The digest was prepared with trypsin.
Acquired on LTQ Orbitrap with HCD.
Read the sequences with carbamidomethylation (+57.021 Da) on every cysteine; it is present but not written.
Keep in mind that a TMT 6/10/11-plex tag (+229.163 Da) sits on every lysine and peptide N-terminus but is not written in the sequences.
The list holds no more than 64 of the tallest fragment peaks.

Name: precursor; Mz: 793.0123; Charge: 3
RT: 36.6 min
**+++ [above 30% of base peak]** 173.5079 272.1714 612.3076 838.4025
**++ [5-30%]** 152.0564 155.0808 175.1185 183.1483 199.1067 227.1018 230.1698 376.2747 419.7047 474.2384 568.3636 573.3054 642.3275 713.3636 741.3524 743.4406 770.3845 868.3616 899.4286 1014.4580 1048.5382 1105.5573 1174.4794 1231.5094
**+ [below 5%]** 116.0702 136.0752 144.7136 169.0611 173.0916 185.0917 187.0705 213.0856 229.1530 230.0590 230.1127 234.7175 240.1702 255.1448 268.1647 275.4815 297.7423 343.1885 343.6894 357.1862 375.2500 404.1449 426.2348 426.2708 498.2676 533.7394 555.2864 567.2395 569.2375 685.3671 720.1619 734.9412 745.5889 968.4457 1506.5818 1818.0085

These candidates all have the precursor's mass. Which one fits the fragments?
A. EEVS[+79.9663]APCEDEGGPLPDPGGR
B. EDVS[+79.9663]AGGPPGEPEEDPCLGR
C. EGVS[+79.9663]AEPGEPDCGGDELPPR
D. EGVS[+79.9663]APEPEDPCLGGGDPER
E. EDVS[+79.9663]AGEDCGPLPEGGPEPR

Chosen: E (EDVS[+79.9663]AGEDCGPLPEGGPEPR). The b and y ion matches total 1 for A, 4 for B, 2 for C, 1 for D and 13 for E.

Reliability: confident
What each peak is:
838.4025 → y(8)
272.1714 → y(2)
612.3076 → y(6)
899.4286 → b(7)-H3PO4
713.3636 → b(5)-H3PO4
1105.5573 → y(11)
474.2384 → b(2)
1048.5382 → y(10)
770.3845 → b(6)-H3PO4
419.7047 → y(8)++
1231.5094 → b(10)-H3PO4
155.0808 → internal-GP
230.1698 → tag ion
1014.4580 → b(8)-H3PO4
741.3524 → y(7)
1174.4794 → b(9)-H3PO4
227.1018 → internal-PE
573.3054 → b(3)
642.3275 → b(4)-H3PO4
175.1185 → y(1)
199.1067 → internal-PE-CO
868.3616 → b(6)
555.2864 → y(5)
567.2395 → internal-PEGGPE
268.1647 → internal-GPL
255.1448 → y(2)-NH3
498.2676 → y(4)
169.0611 → internal-GE-H2O
187.0705 → internal-GE